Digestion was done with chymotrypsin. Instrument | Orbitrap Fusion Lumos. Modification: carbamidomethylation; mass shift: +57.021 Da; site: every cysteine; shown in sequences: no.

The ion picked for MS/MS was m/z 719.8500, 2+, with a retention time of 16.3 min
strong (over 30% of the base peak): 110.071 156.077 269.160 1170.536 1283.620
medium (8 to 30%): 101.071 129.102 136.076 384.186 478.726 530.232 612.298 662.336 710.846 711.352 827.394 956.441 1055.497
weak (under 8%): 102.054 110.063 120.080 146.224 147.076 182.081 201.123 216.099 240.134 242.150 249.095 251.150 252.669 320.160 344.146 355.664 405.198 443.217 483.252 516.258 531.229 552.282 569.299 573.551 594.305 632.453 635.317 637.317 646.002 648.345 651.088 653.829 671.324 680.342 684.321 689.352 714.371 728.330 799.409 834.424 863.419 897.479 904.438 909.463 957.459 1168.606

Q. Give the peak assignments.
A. y1 +H 156.08, y2 +L 269.16, y3 +D 384.19, y4 +V 483.25, y5 +E 612.30, y8 +PTV 909.46, y12++ 662.34, b5 530.23, b7 +PT 728.33, b8 +V 827.39, b9 +E 956.44, b9++ 478.73, b10 +V 1055.50, b11 +D 1170.54, b12 +L 1283.62, y2-H2O 251.15, y12-NH3++ 653.83, b7-H2O++ 355.66, b8-H2O++ 405.20, a8 799.41, parent-H2O++ 710.85, internal-TV 201.12, internal-EVD 344.15, imm(E) 102.05, imm(H) 110.07, parent-H2O++ iso1 711.35

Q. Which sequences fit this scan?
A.
1. DSRGNPTVEVDLH	firm, 99%

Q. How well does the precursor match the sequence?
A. The error is +0.4 ppm, given a calculated m/z of 719.8497.

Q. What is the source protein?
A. Beta-enolase (ENO3, P13929), residues 13 to 25.

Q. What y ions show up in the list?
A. y1, y2, y3, y4, y5, y8 and y12.

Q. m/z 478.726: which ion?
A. m/z 478.726 = b9++; the first 9 residues (DSRGNPTVE), charge 2+.